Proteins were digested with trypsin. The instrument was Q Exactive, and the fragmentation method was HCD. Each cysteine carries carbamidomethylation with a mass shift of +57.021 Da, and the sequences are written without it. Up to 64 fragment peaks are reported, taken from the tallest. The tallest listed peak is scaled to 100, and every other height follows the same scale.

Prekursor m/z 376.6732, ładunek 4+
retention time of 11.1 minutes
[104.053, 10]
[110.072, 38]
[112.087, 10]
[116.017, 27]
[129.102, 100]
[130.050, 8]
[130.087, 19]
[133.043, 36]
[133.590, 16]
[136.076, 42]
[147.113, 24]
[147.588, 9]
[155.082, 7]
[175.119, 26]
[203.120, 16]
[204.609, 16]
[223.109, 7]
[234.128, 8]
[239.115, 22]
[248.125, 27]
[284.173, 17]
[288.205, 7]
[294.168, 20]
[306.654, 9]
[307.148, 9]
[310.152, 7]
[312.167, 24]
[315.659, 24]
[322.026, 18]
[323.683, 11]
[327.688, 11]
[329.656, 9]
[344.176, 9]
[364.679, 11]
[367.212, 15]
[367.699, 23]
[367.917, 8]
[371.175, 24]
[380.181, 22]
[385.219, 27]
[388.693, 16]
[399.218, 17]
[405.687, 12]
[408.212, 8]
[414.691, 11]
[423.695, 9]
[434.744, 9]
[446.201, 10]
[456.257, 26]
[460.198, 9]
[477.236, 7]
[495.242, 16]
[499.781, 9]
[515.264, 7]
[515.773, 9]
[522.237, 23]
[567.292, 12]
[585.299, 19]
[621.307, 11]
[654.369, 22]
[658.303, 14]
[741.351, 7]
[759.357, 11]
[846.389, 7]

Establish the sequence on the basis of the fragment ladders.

Precursor: m/z 376.6732; charge: 4+; neutral mass: 1502.664 Da.

Beginning at water plus a proton (19.018), read the y ions from the C-terminus:
y1 147.113: +128.095 = K
y2 284.173: +137.060 = H
y3 385.219: +101.046 = T
y4 456.257: +71.038 = A
y5 585.299: +129.042 = E
y7 846.389: +261.090 = a gap that fits C(+57.02) + T, or M(+15.99) + N (order open)
Gap from the last y ion to MH+: 657.28 = residues left unassigned

b-ion ladder, read starting at the N-terminus, from a single proton (1.007):
b2 294.168: +293.161 = a gap that fits H + R (order open)
b3 408.212: +114.044 = N
b4 495.242: +87.030 = S
b5 658.303: +163.061 = Y
b6 759.357: +101.054 = T

From b 759.357, y 585.299 and the neutral mass: 160.02 = C(+57.02)

These steps get as far as [293.161 Da]NSYTCEATHK, leaving the gaps open.

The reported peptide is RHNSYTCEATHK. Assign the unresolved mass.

RH accounts for the 293.161 gap (calc. 293.160).
Calculated mass 1502.668 Da; observed 1502.664 Da.

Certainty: very high
What each peak is: 110.072 is imm. H, 112.087 is imm. R-NH3, 129.102 is y1-H2O, 130.087 is y1-NH3, 133.043 is imm. C(cam), 136.076 is imm. Y, 147.113 is y1, 147.588 is b2++, 204.609 is b3++, 239.115 is b4-H2O++, 248.125 is b4++, 284.173 is y2, 294.168 is b2, 310.152 is internal ATH, 329.656 is b5++, 367.212 is y3-H2O, 371.175 is b6-H2O++, 380.181 is b6++, 385.219 is y3, 408.212 is b3, 414.691 is y7-H2O++, 423.695 is y7++, 456.257 is y4, 460.198 is b7++, 477.236 is b4-H2O, 495.242 is b4, 567.292 is y5-H2O, 585.299 is y5, 658.303 is b5, 741.351 is b6-H2O, 759.357 is b6, 846.389 is y7